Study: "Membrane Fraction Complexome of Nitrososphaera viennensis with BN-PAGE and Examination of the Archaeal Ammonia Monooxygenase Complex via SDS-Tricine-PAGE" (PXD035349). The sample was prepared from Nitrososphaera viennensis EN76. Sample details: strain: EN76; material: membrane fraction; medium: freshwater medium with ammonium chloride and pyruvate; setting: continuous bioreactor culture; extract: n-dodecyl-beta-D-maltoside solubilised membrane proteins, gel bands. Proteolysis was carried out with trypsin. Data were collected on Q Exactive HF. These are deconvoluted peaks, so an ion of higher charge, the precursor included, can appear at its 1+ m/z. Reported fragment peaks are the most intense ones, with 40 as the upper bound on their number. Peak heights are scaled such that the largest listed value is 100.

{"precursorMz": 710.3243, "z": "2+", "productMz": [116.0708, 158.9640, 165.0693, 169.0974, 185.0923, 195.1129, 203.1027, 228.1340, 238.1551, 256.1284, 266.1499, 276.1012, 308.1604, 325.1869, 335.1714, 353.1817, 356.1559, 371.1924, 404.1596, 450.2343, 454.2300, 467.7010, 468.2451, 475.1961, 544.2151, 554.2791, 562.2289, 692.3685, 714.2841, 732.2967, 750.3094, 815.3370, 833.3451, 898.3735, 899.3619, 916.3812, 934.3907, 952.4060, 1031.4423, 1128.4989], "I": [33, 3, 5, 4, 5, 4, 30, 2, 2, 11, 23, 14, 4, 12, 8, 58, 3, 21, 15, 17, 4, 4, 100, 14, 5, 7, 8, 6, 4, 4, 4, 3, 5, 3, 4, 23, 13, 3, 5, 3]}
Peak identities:
y(1)	116.0708
y(2)	203.1027
y(4)	371.1924
y(5)	468.2451
b(2)	276.1012
b(3)	404.1596
b(4)	475.1961
b(5)	562.2289
b(7)	750.3094
b(9)	952.4060
y(2)-H2O	185.0923
y(3)-H2O	256.1284
y(4)-H2O	353.1817
y(5)-H2O	450.2343
b(5)-H2O	544.2151
b(7)-H2O	732.2967
b(8)-H2O	833.3451
b(9)-H2O	934.3907
b(10)-H2O	1031.4423
b(11)-H2O	1128.4989
int. PA	169.0974
int. PP	195.1129
int. PPA	266.1499
Peptide: M[Oxidation]QQASSTTTPPASP
Probability: 0.99
Modifications: oxidation on M1; Formula: C57H94N16O24S; Monoisotopic mass: 1418.6348 Da; Bond coverage: 9 of 13; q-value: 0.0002; Source protein: Putative exosortase/archaeosortase family protein (NVIE_003500, A0A060HLS9); Neutral mass: 1418.634 Da